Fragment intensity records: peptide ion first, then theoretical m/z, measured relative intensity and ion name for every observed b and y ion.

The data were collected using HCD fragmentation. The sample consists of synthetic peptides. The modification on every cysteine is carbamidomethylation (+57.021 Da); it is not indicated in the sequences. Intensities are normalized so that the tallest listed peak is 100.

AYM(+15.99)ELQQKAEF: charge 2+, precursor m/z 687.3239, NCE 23
[166.086,17%] y1
[235.108,9%] b2
[295.129,15%] y2
[366.166,5%] y3
[382.143,10%] b3
[494.261,16%] y4
[504.745,17%] b8++
[511.186,16%] b4
[540.263,40%] b9++
[570.274,23%] y9++
[604.784,100%] b10++
[622.320,15%] y5
[624.270,20%] b5
[651.805,5%] y10++
[750.378,21%] y6
[752.328,12%] b6
[863.462,11%] y7
[880.387,14%] b7
[992.505,18%] y8
[1008.482,8%] b8
[1079.519,36%] b9
[1139.540,10%] y9
[1208.562,18%] b10

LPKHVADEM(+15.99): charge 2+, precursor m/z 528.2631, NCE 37
[166.053,100%] y1
[211.144,6%] b2
[295.096,10%] y2
[339.239,5%] b3
[381.219,7%] b7++
[410.123,6%] y3
[423.195,11%] y7++
[445.740,7%] b8++
[471.721,18%] y8++
[476.298,6%] b4
[481.160,10%] y4
[575.366,17%] b5
[646.404,10%] b6
[717.287,12%] y6
[761.430,12%] b7
[845.382,7%] y7
[890.473,10%] b8
[942.435,14%] y8

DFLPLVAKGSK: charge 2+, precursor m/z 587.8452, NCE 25
[263.103,80%] b2
[291.166,2%] y3
[376.187,23%] b3
[400.255,60%] y8++
[419.261,2%] y4
[456.797,29%] y9++
[473.239,1%] b4
[490.298,5%] y5
[530.332,4%] y10++
[589.367,6%] y6
[702.451,5%] y7
[799.504,100%] y8
[912.588,5%] y9

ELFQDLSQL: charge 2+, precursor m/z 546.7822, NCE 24
[132.102,100%] y1
[243.134,35%] b2
[260.160,21%] y2
[347.193,25%] y3
[575.304,8%] y5
[633.288,28%] b5
[746.372,39%] b6
[833.404,19%] b7
[850.430,15%] y7
[961.463,8%] b8

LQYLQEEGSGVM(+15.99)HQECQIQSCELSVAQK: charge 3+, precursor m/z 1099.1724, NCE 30
[147.113,7%] y1
[242.150,100%] b2
[275.171,12%] y2
[346.208,32%] y3
[405.213,66%] b3
[445.277,13%] y4
[518.297,7%] b4
[532.309,25%] y5
[645.393,8%] y6
[774.436,5%] y7
[934.466,12%] y8
[972.949,3%] y16++
[1021.498,22%] y9
[1124.511,2%] y19++
[1149.557,16%] y10
[1196.538,2%] y21++
[1261.059,5%] y22++
[1261.541,8%] b21++
[1326.062,10%] b22++
[1550.730,3%] y13

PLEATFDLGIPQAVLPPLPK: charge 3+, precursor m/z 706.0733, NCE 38
[147.113,10%] y1
[211.144,21%] b2
[244.166,40%] y2
[340.187,16%] b3
[411.224,13%] b4
[454.302,8%] y4
[512.271,6%] b5
[530.332,9%] y10++
[551.355,100%] y5
[659.340,2%] b6
[664.439,16%] y6
[763.508,8%] y7
[774.367,19%] b7
[834.545,26%] y8
[887.451,1%] b8
[944.472,8%] b9
[962.603,4%] y9
[1057.556,3%] b10
[1059.656,12%] y10

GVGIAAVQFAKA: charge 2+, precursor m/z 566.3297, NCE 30
[157.097,4%] b2
[214.119,65%] b3
[218.150,20%] y2
[289.187,9%] y3
[327.203,18%] b4
[398.240,11%] b5
[436.255,17%] y4
[459.774,5%] y9++
[469.277,9%] b6
[564.314,17%] y5
[568.345,3%] b7
[663.382,22%] y6
[734.420,55%] y7
[805.457,100%] y8
[843.472,3%] b9
[914.509,2%] b10
[918.541,27%] y9
[975.562,9%] y10

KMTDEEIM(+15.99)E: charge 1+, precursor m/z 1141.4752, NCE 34
[148.060,3%] y1
[260.143,12%] b2
[295.096,39%] y2
[361.190,23%] b3
[408.180,13%] y3
[476.217,53%] b4
[605.260,33%] b5
[734.303,100%] b6
[847.387,94%] b7

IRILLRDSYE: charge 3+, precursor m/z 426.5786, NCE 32
[148.060,56%] y1
[270.192,7%] b2
[311.124,2%] y2
[383.277,17%] b3
[440.790,99%] b7++
[484.306,100%] b8++
[496.361,10%] b4
[565.838,28%] b9++
[582.822,2%] y9++
[609.445,4%] b5
[669.284,2%] y5
[782.368,2%] y6
[967.605,5%] b8